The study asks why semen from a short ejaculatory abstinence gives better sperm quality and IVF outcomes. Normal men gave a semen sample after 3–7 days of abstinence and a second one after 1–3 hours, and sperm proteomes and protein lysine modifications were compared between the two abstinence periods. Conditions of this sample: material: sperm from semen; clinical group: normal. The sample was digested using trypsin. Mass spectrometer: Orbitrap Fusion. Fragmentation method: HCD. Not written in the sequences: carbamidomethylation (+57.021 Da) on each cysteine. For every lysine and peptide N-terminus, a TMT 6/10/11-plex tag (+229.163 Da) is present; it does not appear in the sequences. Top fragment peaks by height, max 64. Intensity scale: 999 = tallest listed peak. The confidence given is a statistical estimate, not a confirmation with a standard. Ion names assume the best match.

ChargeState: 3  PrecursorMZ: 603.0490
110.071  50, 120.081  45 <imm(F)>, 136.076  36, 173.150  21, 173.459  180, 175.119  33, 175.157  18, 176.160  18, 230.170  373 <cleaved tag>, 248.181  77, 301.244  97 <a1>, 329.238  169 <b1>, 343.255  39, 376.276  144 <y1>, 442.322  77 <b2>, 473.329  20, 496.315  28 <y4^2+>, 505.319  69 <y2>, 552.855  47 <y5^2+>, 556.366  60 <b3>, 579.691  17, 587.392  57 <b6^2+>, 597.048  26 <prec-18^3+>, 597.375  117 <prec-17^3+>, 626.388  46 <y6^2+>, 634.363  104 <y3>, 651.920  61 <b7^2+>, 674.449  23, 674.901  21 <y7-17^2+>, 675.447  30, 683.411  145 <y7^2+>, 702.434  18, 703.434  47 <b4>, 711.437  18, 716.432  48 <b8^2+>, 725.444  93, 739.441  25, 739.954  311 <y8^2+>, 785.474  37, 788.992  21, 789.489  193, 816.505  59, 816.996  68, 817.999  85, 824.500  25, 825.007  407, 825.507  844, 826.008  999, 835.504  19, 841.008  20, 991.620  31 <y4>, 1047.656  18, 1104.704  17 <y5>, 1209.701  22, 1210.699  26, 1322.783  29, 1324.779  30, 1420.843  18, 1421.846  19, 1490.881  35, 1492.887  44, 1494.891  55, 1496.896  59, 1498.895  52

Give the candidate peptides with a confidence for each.
VINFLKEEK
Assignment confidence: 0.99

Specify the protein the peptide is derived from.
Histone deacetylase 11 (HDAC11, Q96DB2), residues 45 to 53.

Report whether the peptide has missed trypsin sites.
1; cleavage was missed after K6.

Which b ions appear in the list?
b1, b2, b3, b4, b6, b7 and b8.